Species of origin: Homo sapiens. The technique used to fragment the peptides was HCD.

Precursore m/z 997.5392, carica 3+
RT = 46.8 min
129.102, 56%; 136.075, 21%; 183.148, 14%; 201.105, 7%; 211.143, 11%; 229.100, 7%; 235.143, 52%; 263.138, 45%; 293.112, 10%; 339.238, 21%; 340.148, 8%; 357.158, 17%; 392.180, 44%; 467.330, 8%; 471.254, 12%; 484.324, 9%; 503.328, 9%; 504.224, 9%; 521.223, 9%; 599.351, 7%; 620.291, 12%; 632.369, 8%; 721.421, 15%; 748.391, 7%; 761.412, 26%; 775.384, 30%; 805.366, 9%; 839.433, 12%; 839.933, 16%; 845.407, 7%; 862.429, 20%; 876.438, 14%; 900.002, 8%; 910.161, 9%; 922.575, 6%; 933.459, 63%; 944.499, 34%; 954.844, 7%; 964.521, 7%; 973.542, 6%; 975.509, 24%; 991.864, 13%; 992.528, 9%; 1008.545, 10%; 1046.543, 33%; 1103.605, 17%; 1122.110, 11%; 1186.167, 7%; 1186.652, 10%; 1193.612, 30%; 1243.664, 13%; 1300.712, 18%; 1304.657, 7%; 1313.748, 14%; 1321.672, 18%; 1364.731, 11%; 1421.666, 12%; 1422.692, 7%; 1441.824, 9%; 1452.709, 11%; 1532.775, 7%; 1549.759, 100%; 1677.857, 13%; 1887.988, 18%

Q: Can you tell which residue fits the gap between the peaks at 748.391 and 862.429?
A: The difference is 114.038, which corresponds to asparagine (N), residue mass 114.043.

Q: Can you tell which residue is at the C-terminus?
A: The residue is lysine (K).

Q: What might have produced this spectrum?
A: VYELDKNLKPIKPMQFLGDEETVRK (99%)

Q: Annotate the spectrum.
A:
- y4, 503.328
- y5, 632.369
- y6, 761.412
- y7, 876.438
- y8, 933.459
- y9, 1046.543
- y10, 1193.612
- y11, 1321.672
- y12, 1452.709
- y13, 1549.759
- y13++, 775.384
- y14, 1677.857
- y14++, 839.433
- y16, 1887.988
- y16++, 944.499
- y17++, 1008.545
- y19++, 1122.110
- y20++, 1186.167
- y21++, 1243.664
- y23++, 1364.731
- y23+++, 910.161
- b2, 263.138
- b3, 392.180
- b5, 620.291
- b6, 748.391
- b7, 862.429
- b8, 975.509
- b9, 1103.605
- b11, 1313.748
- b12, 1441.824
- b12++, 721.421
- y1-H2O, 129.102
- b7-NH3, 845.407
- b16-NH3++, 964.521
- a2, 235.143
- precursor-NH3+++, 991.864
- int PI-CO, 183.148
- int PM-CO, 201.105
- int PI, 211.143
- int PM, 229.100
- int YE, 293.112
- int LKP, 339.238
- int PMQ, 357.158
- int KPIK, 467.330
- int LDKN, 471.254
- int KNLK, 484.324
- int PMQF, 504.224
- int YELD, 521.223
- Imm-Y, 136.075
- y14++ M+1, 839.933